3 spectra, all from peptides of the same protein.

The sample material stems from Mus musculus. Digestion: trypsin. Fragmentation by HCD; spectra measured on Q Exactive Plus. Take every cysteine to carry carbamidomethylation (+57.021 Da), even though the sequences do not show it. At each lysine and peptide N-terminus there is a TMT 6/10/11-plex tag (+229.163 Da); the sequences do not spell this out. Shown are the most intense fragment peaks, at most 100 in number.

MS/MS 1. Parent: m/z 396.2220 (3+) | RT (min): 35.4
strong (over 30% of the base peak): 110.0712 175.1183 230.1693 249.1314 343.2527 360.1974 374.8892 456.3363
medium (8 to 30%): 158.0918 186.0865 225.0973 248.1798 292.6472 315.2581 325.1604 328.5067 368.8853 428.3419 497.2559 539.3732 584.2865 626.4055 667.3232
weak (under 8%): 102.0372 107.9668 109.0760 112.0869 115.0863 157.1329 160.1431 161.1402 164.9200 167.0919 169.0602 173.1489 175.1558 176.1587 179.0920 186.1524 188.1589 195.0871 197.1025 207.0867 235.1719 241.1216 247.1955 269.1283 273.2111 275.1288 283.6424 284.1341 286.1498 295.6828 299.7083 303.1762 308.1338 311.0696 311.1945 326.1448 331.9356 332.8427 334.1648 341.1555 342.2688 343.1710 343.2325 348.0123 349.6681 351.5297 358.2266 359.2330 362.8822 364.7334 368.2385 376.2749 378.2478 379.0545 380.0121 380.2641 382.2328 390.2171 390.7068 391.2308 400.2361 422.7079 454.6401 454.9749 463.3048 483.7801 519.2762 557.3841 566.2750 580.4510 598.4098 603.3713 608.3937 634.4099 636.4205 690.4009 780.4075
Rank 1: LLM(ox)SHGQR
Est. probability: 0.99
Close rivals: -
Annotated peaks:
  110.07 imm(H)
  360.20 y_3
  456.34 b_2
  343.25 b_1
  230.17 cleaved tag
  175.12 y_1
  374.89 precursor-CH4SO³⁺
  249.13 y_4²⁺
  539.37 b_3-CH4SO
  497.26 y_4
  315.26 a_1
  584.29 y_5
  626.41 b_4-CH4SO
  428.34 a_2
  225.10 internal SH
  158.09 y_1-NH3
  292.65 y_5²⁺
  186.09 internal GQ
  667.32 y_6-CH4SO
  303.18 y_2
  197.10 internal SH-CO
  603.37 b_3
  112.09 imm(R-NH3)
  286.15 y_2-NH3
  195.09 internal HG
  390.71 y_7-CH4SO²⁺
  566.28 y_5-H2O
  343.17 y_3-NH3
  690.40 b_4
  167.09 internal HG-CO
  207.09 internal SH-H2O
  390.22 precursor-H2O³⁺
  283.64 y_5-H2O²⁺
  780.41 y_7-CH4SO
  422.71 y_7²⁺
  284.13 y_5-NH3²⁺

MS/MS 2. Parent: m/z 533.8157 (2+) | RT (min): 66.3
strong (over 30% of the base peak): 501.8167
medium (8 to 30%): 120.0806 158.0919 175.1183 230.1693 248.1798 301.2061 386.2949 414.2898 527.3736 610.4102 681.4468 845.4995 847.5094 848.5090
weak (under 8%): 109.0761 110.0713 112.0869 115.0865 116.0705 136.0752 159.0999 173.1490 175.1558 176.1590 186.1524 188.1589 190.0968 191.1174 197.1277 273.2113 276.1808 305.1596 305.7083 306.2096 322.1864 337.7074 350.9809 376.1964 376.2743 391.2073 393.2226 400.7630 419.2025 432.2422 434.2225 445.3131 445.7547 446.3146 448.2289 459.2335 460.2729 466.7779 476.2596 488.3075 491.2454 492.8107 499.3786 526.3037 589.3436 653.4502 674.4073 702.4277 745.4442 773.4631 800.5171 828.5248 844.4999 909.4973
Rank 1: AILM(ox)AFR
Est. probability: 0.99
Close rivals: -
Annotated peaks:
  501.82 precursor-CH4SO²⁺
  175.12 y_1
  230.17 cleaved tag
  120.08 imm(F)
  386.29 a_2
  414.29 b_2
  527.37 b_3
  610.41 b_4-CH4SO
  301.21 b_1
  681.45 b_5-CH4SO
  158.09 y_1-NH3
  305.16 y_2-NH3
  273.21 a_1
  499.38 a_3
  702.43 y_6-CH4SO
  589.34 y_5-CH4SO
  393.22 y_3
  112.09 imm(R-NH3)
  674.41 b_4
  476.26 y_4-CH4SO
  376.20 y_3-NH3
  745.44 b_5
  322.19 y_2

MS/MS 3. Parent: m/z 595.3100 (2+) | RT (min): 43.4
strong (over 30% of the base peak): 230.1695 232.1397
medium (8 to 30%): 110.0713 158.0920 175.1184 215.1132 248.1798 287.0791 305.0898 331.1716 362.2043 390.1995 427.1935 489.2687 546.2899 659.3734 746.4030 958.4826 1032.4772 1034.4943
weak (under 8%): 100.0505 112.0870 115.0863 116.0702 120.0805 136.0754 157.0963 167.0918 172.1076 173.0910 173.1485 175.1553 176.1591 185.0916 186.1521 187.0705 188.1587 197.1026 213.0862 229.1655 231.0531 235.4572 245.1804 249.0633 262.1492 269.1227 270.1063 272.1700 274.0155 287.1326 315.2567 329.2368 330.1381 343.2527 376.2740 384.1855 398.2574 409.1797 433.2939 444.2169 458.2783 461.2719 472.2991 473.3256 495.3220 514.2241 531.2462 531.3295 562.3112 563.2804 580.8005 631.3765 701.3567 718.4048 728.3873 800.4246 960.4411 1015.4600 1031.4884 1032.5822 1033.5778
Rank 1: CVGLSPDGR
Est. probability: 0.99
Close rivals: -
Annotated peaks:
  232.14 y_2
  230.17 cleaved tag
  390.20 b_1
  175.12 y_1
  546.29 b_3
  958.48 b_7
  746.40 b_5
  659.37 b_4
  215.11 y_2-NH3
  362.20 a_1
  158.09 y_1-NH3
  427.19 y_4-NH3
  489.27 b_2
  800.42 y_8
  631.38 a_4
  213.09 internal PD
  701.36 y_7
  112.09 imm(R-NH3)
  185.09 internal SP
  461.27 a_2
  718.40 a_5
  728.39 b_5-H2O
  330.14 y_3-NH3
  270.11 internal PDG
  444.22 y_4
  531.25 y_5
  514.22 y_5-NH3
  157.10 internal VG

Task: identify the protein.
Periodic tryptophan protein 2 homolog (Pwp2, Q8BU03).

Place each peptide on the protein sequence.
CVGLSPDGR (60-68), AILMAFR (762-768), LLMSHGQR (826-833).

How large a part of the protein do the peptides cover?
They cover 24 of 919 residues (3%).